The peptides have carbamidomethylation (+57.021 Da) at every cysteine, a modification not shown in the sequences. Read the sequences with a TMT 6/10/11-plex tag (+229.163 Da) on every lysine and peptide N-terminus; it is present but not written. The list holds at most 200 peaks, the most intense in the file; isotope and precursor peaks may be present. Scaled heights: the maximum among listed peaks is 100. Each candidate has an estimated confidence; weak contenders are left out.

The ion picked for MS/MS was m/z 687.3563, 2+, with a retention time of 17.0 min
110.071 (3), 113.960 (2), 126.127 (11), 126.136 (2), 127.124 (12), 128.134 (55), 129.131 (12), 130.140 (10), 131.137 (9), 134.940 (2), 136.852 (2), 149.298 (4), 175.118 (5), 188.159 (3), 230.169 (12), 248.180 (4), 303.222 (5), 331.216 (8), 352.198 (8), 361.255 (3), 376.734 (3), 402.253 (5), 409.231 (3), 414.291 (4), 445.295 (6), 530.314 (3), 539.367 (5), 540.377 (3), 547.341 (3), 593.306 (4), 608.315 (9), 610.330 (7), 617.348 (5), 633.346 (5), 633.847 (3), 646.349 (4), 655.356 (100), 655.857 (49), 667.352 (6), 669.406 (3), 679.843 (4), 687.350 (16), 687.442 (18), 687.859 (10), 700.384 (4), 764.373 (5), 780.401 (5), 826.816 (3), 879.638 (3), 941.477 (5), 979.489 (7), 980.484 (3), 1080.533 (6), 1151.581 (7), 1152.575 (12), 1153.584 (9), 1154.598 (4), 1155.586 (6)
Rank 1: TAQSM[+15.9949]PSGPPR
Conf.: 99%
Also possible: none in contention
Calculated monoisotopic mass: 1372.6972 Da; Matched intensity: 68%; Backbone bonds with an ion: 6 of 10; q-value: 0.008; Organism: Mus musculus; Neutral mass: 1372.698 Da; Stretches of unproven order: P6-P10
Fragment ions: y1 = 175.12; y6 = 610.33; b1 = 331.22; b2 = 402.25; b3 = 530.31; b4 = 617.35; b5 = 764.37; y3-NH3 = 352.20; y6-NH3 = 593.31; y8-CH4SO = 780.40; y10-CH4SO = 979.49; b5-CH4SO = 700.38; a1 = 303.22; precursor-CH4SO^2 = 655.36; precursor^2 = 687.35; cleaved tag = 230.17; reporter ion = 126.13; reporter ion = 126.14; reporter ion = 127.12; reporter ion = 128.13; reporter ion = 129.13; reporter ion = 130.14; reporter ion = 131.14; precursor-CH4SO^2 iso1 = 655.86; y10-CH4SO iso1 = 980.48

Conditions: Species in the dataset: Homo sapiens and Mus musculus. The sample: method: TMT isobaric labelling, high pH reversed-phase fractionation, nanoLC-MS/MS DDA; fraction: fraction 7. Digestion protease: trypsin. Fragmentation method: HCD.